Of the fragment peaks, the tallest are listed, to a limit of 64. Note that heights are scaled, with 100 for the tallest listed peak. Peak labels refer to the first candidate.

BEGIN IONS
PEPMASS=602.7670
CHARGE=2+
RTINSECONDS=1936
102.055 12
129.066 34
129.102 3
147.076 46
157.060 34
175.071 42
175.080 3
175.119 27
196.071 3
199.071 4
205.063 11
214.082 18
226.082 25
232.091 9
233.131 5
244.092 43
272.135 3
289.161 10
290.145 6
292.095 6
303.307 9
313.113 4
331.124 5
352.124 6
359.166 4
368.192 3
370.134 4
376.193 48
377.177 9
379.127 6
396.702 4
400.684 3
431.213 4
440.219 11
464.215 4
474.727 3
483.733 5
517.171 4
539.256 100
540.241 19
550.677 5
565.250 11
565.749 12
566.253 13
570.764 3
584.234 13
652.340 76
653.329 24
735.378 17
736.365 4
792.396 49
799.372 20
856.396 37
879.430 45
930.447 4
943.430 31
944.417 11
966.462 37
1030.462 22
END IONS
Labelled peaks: 147.076 is a2, 157.060 is b2-H2O, 175.071 is b2, 175.119 is y1, 205.063 is int GM[Oxidation], 214.082 is int SSG-H2O, 232.091 is int SSG, 244.092 is b3-H2O, 272.135 is y2-NH3, 289.161 is y2, 292.095 is int SGM[Oxidation], 331.124 is b4-H2O, 359.166 is y3-NH3, 376.193 is y3, 379.127 is int SSGM[Oxidation], 539.256 is y4, 570.764 is prec-CH4SO++, 652.340 is y5, 735.378 is y6-CH4SO, 792.396 is y7-CH4SO, 799.372 is y6, 856.396 is y7, 879.430 is y8-CH4SO, 943.430 is y8, 966.462 is y9-CH4SO, 1030.462 is y9
Sequences that fit:
  SSSSGM[Oxidation]IYSNR: 99%
Mass error: +0.4 ppm
Intensity explained: 73%
Bonds covered: 9 of 10
Order taken from the database: none

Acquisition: Sample from Stylophora pistillata. Recorded for this sample: material: skeleton (cleaned skeletal powder); treatment: BS3 cross-linking; extract: EDTA-soluble skeletal organic matrix. Proteins were digested with trypsin. Data acquired on Q Exactive HF.